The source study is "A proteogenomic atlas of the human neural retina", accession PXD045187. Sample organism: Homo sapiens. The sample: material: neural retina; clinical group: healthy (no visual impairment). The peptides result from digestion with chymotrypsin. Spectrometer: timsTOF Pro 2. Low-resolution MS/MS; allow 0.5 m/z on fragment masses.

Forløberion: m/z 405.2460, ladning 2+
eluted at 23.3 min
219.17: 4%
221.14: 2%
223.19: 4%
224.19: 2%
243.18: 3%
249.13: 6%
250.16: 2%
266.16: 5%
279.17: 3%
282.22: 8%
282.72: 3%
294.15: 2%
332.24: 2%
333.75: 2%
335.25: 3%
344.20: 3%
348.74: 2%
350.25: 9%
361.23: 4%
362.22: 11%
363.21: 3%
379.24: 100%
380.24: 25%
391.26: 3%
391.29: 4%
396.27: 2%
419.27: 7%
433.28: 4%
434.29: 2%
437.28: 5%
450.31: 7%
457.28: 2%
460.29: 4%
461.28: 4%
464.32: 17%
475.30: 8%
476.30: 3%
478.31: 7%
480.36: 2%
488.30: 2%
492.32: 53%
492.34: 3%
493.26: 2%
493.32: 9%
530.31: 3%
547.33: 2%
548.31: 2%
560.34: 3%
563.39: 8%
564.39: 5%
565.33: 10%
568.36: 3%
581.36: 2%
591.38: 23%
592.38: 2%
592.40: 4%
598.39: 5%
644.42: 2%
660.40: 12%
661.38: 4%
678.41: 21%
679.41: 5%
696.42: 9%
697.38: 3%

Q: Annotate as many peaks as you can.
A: [(219.17, "y2 +SL"), (568.36, "y5 +HIV"), (696.42, "y6 +Q"), (379.24, "b3 +IQH"), (492.32, "b4 +I"), (591.38, "b5 +V"), (678.41, "b6 +S"), (361.23, "b3-H2O"), (362.22, "b3-NH3"), (475.30, "b4-NH3"), (660.40, "b6-H2O"), (464.32, "a4"), (563.39, "a5"), (363.21, "b3-NH3 isotope"), (380.24, "b3 isotope"), (476.30, "b4-NH3 isotope"), (592.38, "b5 isotope"), (697.38, "y6 isotope")]

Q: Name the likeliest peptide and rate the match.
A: IQHIVSL, 90%

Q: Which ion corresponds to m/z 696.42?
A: m/z 696.42 is assigned as y6, that is, the last 6 residues (QHIVSL), charge 1+.